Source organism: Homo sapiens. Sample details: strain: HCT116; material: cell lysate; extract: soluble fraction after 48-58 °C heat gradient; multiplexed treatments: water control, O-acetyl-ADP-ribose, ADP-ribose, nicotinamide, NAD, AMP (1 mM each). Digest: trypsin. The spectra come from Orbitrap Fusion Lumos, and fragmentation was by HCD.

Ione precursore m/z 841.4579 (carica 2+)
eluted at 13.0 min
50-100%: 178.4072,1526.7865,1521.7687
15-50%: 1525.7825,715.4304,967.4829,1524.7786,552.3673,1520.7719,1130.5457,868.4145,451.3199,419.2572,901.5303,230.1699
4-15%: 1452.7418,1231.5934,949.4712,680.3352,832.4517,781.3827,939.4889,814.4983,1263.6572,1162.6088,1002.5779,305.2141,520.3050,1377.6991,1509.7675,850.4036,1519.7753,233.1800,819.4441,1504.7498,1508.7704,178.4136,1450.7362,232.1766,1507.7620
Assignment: (+304.21)-NTC(+57.02)TSVYTK(+304.21)
ID confidence: near certain
Other candidates: n/a
Error: +0.6 ppm
Intensity explained: 46%
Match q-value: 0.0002
Protein: DNA-dependent protein kinase catalytic subunit (PRKDC, P78527)
Residues the ladder does not order: none
Matched peaks: 451.32: y1 | 552.37: y2 | 715.43: y3 | 814.50: y4 | 901.53: y5 | 1002.58: y6 | 1162.61: y7 | 1263.66: y8 | 419.26: b1 | 520.31: b2 | 680.34: b3 | 781.38: b4 | 868.41: b5 | 967.48: b6 | 1130.55: b7 | 1231.59: b8 | 850.40: b5-H2O | 949.47: b6-H2O | 939.49: a6 | 832.45: prec-H2O++ | 305.21: tag ion